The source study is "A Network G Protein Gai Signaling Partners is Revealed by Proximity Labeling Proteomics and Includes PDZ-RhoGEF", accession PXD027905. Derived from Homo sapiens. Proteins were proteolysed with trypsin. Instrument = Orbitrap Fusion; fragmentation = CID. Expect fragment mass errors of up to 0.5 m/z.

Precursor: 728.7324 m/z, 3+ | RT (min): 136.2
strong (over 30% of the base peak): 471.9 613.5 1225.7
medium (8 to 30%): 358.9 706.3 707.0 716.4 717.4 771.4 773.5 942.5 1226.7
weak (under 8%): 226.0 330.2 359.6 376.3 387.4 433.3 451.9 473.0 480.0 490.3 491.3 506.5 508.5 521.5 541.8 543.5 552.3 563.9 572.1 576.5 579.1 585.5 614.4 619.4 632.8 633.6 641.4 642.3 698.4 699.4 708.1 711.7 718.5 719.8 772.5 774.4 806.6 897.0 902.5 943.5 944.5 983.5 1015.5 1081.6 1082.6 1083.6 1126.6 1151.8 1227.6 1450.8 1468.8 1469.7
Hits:
1. (+229.16)-VDVEVPDVSLEGPE(+57.02)GK(+229.16), probability 70%
2. anything else, probability 30%
Ions assigned:
358.9 y_4^2
376.3 y_1
387.4 y_5^2
433.3 y_2
451.9 y_6^2
541.8 b_8^2
585.5 b_9^2
619.4 y_3
632.8 b_10-H2O^2
706.3 b_11^2
716.4 y_4
771.4 b_5
772.5 b_5 iso1
773.5 y_5
902.5 y_6
1082.6 b_8
1083.6 b_8 iso1
1468.8 b_12
1469.7 b_12 iso1